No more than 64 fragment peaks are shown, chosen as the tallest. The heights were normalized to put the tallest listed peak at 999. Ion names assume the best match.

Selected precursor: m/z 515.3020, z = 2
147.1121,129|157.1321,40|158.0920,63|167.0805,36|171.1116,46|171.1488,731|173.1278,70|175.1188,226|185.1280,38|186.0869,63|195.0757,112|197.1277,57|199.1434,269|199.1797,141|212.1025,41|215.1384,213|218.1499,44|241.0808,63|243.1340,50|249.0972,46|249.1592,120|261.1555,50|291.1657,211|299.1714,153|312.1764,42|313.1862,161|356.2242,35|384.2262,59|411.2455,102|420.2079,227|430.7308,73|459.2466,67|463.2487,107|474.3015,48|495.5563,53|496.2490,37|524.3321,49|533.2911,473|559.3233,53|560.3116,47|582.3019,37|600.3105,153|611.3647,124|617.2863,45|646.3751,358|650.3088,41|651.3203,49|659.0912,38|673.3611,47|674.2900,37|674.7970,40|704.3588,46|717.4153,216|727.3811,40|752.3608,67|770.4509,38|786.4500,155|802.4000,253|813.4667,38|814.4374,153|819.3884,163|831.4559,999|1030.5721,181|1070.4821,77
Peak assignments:
147.11  y1
291.17  y3
420.21  y4
533.29  y5
646.38  y6
717.42  y7
831.46  y8
199.14  b2
313.19  b3
384.23  b4
171.15  a2
157.13  int AI-CO
158.09  int NA-CO
185.13  int AI
186.09  int NA
215.14  int IE-CO
243.13  int IE
299.17  int NAI
Assignment: VVNAIIESGK
Match confidence: high, 99%
Chemical formula: C45H80N12O15; Theoretical neutral mass: 1028.5866 Da; Error: +2.8 ppm; Matched intensity: 55%; Source protein: LanC-like protein 2 (LANCL2, Q9NS86); Position in protein: 227-236; Species: Homo sapiens; Observed mass: 1028.589 Da; Peptide ends: one end was not made by the enzyme

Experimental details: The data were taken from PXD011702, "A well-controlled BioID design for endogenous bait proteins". The sample originates from Homo sapiens. Recorded for this sample: strain: HCT116; material: cells; treatment: doxorubicin and biotin; dose: doxorubicin 1 µM; biotin 50 µM; time: 24 h; medium: McCoy's 5A with dialyzed FBS; extract: streptavidin enrichment of biotinylated proteins. Digestion enzyme: trypsin. Instrument for these spectra: Q Exactive. Fragments with a clear isotope pattern were recalculated as singly charged ions.